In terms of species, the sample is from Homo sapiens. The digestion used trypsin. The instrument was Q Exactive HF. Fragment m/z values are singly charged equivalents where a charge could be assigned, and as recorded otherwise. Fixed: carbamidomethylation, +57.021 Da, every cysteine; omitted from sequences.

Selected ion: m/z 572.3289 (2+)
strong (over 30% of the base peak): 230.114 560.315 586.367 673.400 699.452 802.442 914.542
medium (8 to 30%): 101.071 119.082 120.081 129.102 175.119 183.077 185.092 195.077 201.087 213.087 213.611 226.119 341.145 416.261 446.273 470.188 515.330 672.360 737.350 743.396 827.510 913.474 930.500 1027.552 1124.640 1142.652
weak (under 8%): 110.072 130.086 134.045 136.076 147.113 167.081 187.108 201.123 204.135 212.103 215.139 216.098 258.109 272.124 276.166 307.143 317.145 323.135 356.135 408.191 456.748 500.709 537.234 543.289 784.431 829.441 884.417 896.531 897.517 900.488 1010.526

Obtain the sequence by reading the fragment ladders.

With a charge of 2+, the precursor at m/z 572.3289 amounts to 1142.643 Da as a neutral molecule.

y series, read from the C-terminus, beginning at water plus a proton (19.018):
y1 175.119: +156.101 = R
y3 416.261: +241.142 = maybe L/I + Q; order not shown
y4 515.330: +99.069 = V
y5 586.367: +71.037 = A
y6 699.452: +113.085 = L/I
y7 827.510: +128.058 = Q
y8 914.542: +87.032 = S
From the final y ion to the full peptide (MH+): 229.11 = maybe Q + T; order not shown

In the b series, reading runs from the N-terminus and begins at a proton (1.007):
b2 230.114: +229.107 = maybe Q + T; order not shown
b3 317.145: +87.031 = S

From these steps alone: [229.107 Da]SQLAV[241.142 Da]R. I and L are not distinguished.

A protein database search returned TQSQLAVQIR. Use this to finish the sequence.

TQ weighs 229.106, for the gap of 229.107.
QI weighs 241.143, for the gap of 241.142.
Total: 1142.641 Da calculated, 1142.643 Da from the precursor.

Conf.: 99%
Peak assignments:
  914.542 y8+
  230.114 b2+
  586.367 y5+
  699.452 y6+
  175.119 y1+
  101.071 imm Q
  827.510 y7+
  213.087 b2-NH3+
  515.330 y4+
  416.261 y3+
  317.145 b3+
  212.103 b2-H2O+
  896.531 y8-H2O+
  897.517 y8-NH3+